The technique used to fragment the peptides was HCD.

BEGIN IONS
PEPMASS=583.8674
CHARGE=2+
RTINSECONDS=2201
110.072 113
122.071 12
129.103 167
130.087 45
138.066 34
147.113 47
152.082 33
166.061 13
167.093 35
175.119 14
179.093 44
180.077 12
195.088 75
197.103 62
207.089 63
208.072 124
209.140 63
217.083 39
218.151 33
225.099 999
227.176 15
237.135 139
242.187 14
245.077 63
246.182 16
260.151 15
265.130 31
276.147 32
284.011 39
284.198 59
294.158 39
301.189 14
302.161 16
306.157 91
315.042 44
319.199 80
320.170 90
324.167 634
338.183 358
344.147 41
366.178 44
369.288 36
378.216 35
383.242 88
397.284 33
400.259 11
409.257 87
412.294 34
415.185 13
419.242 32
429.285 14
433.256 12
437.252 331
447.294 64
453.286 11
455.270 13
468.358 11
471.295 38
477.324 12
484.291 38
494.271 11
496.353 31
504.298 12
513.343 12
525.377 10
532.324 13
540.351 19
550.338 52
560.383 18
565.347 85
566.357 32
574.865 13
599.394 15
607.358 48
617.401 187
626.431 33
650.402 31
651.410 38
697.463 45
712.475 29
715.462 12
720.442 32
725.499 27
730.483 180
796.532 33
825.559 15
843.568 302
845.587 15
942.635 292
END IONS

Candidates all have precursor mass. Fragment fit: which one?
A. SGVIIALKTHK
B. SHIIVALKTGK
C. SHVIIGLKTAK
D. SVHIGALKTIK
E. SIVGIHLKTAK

The answer is SHVIIGLKTAK, option C. In terms of matched b and y ions, the counts are 2 for A, 7 for B, 16 for C, 7 for D and 8 for E.

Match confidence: almost certain
Annotation: b2 (225.099) | b3 (324.167) | b4 (437.252) | y8 (843.568) | y9 (942.635) | y6 (617.401) | y7 (730.483) | y1-H2O (129.103) | int(HV) (237.135) | immonium H (110.072) | b3-H2O (306.157) | a4 (409.257) | y3 (319.199) | y4 (447.294) | int(HV-CO) (209.140) | b2-H2O (207.089) | a2 (197.103) | int(IIG) (284.198) | b5 (550.338) | b6 (607.358) | y1 (147.113) | y1-NH3 (130.087) | int(IGLK) (412.294) | y2 (218.151) | int(IIGL) (397.284) | b4-H2O (419.242) | b7 (720.442) | y7-H2O (712.475) | y10^2 (540.351) | y5 (560.383) | int(II) (227.176) | y8-H2O (825.559) | y6-H2O (599.394) | y3-H2O (301.189) | y4-H2O (429.285) | int(LK) (242.187) | precursor-H2O^2 (574.865) | b5-H2O (532.324) | int(GLKT) (400.259)